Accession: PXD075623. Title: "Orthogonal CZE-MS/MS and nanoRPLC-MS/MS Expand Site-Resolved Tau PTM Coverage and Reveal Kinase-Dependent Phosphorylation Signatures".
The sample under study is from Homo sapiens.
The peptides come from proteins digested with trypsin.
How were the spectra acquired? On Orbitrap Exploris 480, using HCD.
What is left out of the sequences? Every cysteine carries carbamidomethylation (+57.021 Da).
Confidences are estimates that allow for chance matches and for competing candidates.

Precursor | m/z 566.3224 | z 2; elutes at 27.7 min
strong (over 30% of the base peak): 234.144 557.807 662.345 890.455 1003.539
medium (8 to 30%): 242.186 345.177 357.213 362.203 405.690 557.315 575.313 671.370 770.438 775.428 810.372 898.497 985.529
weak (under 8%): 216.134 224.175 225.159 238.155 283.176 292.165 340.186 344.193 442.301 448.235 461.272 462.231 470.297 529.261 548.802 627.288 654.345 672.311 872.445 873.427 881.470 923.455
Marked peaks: [(234.144, "y(2) +SK"), (362.203, "y(3) +Q"), (461.272, "y(4) +V"), (575.313, "y(5) +N"), (662.345, "y(6) +S"), (775.428, "y(7) +L"), (890.455, "y(8) +D"), (1003.539, "y(9) +L"), (242.186, "b(2) +KL"), (357.213, "b(3) +D"), (470.297, "b(4) +L"), (671.370, "b(6) +SN"), (770.438, "b(7) +V"), (898.497, "b(8) +Q"), (985.529, "b(9) +S"), (216.134, "y(2)-H2O"), (344.193, "y(3)-H2O"), (345.177, "y(3)-NH3"), (872.445, "y(8)-H2O"), (873.427, "y(8)-NH3"), (224.175, "b(2)-H2O"), (225.159, "b(2)-NH3"), (340.186, "b(3)-NH3"), (654.345, "b(6)-NH3"), (881.470, "b(8)-NH3"), (442.301, "a(4)"), (557.315, "prec-H2O++"), (557.807, "prec-NH3++")]
Candidate: KLDLSNVQSK - 99%
Mods: none
Elemental formula: C48H86N14O17
Theoretical neutral mass: 1130.6295 Da
Cleavages seen: 9 of 9
Taxon: Homo sapiens
Neutral mass: 1130.630 Da